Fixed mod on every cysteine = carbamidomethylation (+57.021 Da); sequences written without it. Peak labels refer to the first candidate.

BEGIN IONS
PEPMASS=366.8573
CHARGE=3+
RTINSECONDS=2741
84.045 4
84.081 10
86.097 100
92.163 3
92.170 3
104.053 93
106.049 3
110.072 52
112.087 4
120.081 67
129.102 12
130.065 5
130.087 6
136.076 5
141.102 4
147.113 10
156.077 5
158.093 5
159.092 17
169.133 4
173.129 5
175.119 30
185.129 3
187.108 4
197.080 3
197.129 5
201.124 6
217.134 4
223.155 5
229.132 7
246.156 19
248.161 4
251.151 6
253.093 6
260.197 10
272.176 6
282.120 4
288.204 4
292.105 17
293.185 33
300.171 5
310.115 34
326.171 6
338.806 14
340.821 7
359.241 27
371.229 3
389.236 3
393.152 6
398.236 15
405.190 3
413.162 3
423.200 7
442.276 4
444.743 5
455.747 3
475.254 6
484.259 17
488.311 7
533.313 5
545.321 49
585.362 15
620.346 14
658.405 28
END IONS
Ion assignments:
- 86.097: Imm-L/I
- 104.053: Imm-M
- 110.072: Imm-H
- 112.087: Imm-R-NH3
- 158.093: y1-NH3
- 159.092: Imm-W
- 175.119: y1
- 185.129: int(IA)
- 223.155: int(HL-CO)
- 229.132: y2-NH3
- 246.156: y2
- 251.151: int(HL)
- 253.093: int(DH)
- 272.176: int(LW-CO)
- 300.171: int(LW)
- 310.115: int(GDH)
- 359.241: y3
- 398.236: y6^2
- 423.200: int(GDHL)
- 455.747: y7^2
- 475.254: y8-H2O^2
- 484.259: y8^2
- 545.321: y4
- 658.405: y5
Candidate: MGDHLWIAR (0.99)
PTMs: none; Chemical formula: C49H75N15O12S; Monoisotopic mass: 1097.5440 Da; Error: +5.5 ppm; Intensity explained: 62%; Backbone bonds with an ion: 8 of 8; From protein: Glutamine synthetase (Glul, P15105); Location: 214-222; Species: Mus musculus; Neutral mass: 1097.550 Da

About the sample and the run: The sample was taken from Mus musculus. Whole mouse brain lysed in SDC, reduced/alkylated, trypsin digested, HLB-SPE cleanup; Easy-nLC 1000 with 7 cm C18-AQ column, 12 or 120 min gradients, Q Exactive positive mode, top-15 DDA HCD. Experimental condition: material: brain tryptic digest; dose: 100 ng peptide injected. Proteins were cut into peptides with trypsin. These are HCD spectra acquired on Q Exactive.